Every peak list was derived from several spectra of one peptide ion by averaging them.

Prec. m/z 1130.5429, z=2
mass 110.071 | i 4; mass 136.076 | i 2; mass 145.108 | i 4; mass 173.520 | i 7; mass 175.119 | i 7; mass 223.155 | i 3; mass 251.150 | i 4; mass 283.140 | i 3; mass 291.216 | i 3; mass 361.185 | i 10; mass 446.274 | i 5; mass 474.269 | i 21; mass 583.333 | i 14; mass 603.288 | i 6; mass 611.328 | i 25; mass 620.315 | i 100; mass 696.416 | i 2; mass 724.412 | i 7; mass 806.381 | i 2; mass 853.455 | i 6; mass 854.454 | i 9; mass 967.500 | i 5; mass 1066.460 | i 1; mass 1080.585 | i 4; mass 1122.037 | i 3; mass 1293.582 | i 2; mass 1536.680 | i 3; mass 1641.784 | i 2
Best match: [+144.1021]-SELHIENLNMEADPGQYR
Confidence: very strong, 99%
Formula: C93[13C]3H150N27[15N]O33S | Matched intensity: 92% | Residues the ladder does not order: S1-E2, M10-E11, A12-D13, P14-Y17
Annotation:
mass 110.071 | i 4 | ann imm. H; mass 136.076 | i 2 | ann imm. Y; mass 145.108 | i 4 | ann tag ion; mass 173.520 | i 7 | ann none; mass 175.119 | i 7 | ann y1; mass 223.155 | i 3 | ann int. LH-CO; mass 251.150 | i 4 | ann int. LH; mass 283.140 | i 3 | ann int. PGQ; mass 291.216 | i 3 | ann none; mass 361.185 | i 10 | ann b2; mass 446.274 | i 5 | ann a3; mass 474.269 | i 21 | ann b3; mass 583.333 | i 14 | ann a4; mass 603.288 | i 6 | ann y5-NH3; mass 611.328 | i 25 | ann b4; mass 620.315 | i 100 | ann y5; mass 696.416 | i 2 | ann a5; mass 724.412 | i 7 | ann b5; mass 806.381 | i 2 | ann y7; mass 853.455 | i 6 | ann b6; mass 854.454 | i 9 | ann none; mass 967.500 | i 5 | ann b7; mass 1066.460 | i 1 | ann y9; mass 1080.585 | i 4 | ann b8; mass 1122.037 | i 3 | ann p-NH3²⁺; mass 1293.582 | i 2 | ann y11; mass 1536.680 | i 3 | ann y13; mass 1641.784 | i 2 | ann none

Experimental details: The biological material was derived from Plasmodium falciparum. Fragmentation was done with HCD.